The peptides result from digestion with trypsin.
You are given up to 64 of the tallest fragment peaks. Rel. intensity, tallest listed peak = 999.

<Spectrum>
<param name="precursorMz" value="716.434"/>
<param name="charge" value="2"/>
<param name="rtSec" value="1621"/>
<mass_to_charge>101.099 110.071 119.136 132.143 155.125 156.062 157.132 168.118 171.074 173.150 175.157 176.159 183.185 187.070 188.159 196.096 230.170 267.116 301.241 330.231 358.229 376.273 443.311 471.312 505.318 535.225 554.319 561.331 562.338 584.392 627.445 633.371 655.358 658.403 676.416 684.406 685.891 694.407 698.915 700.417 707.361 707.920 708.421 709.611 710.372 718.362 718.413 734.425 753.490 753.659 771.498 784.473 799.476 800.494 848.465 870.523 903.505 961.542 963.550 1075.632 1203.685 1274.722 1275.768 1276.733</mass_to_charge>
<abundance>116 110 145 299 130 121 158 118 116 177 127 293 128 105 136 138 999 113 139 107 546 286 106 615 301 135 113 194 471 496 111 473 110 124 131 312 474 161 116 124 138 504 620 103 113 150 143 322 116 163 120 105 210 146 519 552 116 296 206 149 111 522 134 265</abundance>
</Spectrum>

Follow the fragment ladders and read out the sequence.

Precursor at m/z 716.434 and 2+, hence neutral mass 1430.853 Da.

We read the y series from the C-terminus, starting from water plus a proton (19.018):
y1 376.273: +357.255 = K(+229.16)
y2 505.318: +129.045 = E
y3 562.338: +57.020 = G
y4 633.371: +71.033 = A
y5 734.425: +101.054 = T
y6 848.465: +114.040 = N
y7 961.542: +113.077 = L/I
From the final y ion to the full peptide (MH+): 470.32 = a gap that may be L/I + Q, after taking off the terminal +229.16 (this step gives no order)

With a proton (1.007) as the starting point, the b ladder from the N-terminus reads:
b1 358.229: +357.222 = Q with the terminal +229.16
b2 471.312: +113.083 = L/I
b3 584.392: +113.080 = L/I
b5 799.476: +215.084 = a gap that may be N + T, or Q + S (this step gives no order)
b6 870.523: +71.047 = A
Delta mass, final b ion to full peptide (MH+ minus water): 543.33 = a gap that may be K(+229.16) + W (this step gives no order)

Spectrum assigned to (+229.16)-QLLNTAGEK(+229.16) (calc. 1430.850 Da). These steps cannot tell L from I.

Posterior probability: 0.99
Labelled peaks: 376.273 y1 | 505.318 y2 | 562.338 y3 | 633.371 y4 | 734.425 y5 | 848.465 y6 | 961.542 y7 | 358.229 b1 | 471.312 b2 | 584.392 b3 | 799.476 b5 | 870.523 b6 | 330.231 a1 | 443.311 a2 | 707.920 precursor-17^2 | 230.170 whole tag | 708.421 precursor-17^2 iso1